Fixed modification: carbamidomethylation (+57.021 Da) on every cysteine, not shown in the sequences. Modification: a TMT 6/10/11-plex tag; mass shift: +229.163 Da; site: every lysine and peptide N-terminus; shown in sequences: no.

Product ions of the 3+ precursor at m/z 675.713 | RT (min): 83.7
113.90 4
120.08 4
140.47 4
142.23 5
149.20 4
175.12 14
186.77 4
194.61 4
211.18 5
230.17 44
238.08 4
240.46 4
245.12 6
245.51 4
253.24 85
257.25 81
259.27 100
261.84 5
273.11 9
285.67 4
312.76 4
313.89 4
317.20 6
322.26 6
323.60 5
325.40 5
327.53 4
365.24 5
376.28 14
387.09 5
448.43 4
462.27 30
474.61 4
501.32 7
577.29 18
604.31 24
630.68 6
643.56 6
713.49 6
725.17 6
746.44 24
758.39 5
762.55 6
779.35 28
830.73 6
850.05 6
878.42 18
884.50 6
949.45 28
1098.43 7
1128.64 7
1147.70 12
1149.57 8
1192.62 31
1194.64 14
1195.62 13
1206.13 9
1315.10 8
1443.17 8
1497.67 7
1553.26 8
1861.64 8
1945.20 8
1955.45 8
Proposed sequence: KSTTSLAVSDDSLSR (99%)
Modified residues: only the fixed ones
Theoretical neutral mass: 2024.1155 Da
Protein match: Formin-binding protein 1 (MGAL_10B045185, A0A8B6GB63)
Taxon: Mytilus galloprovincialis
Precursor neutral mass: 2024.117 Da
Stretches of unproven order: K1-T4, S5-L6, S9-D10, S12-S14
Peak annotations: {"175.12": "y1", "230.17": "tag ion", "245.12": "y2-NH3", "462.27": "y4", "577.29": "y5", "779.35": "y7", "878.42": "y8", "949.45": "y9", "1147.70": "b7", "1149.57": "y11"}

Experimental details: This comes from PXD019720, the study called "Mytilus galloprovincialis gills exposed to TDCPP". The sample under study is from Mytilus galloprovincialis. Proteins were proteolysed with trypsin. Acquisition instrument: LTQ Orbitrap Elite.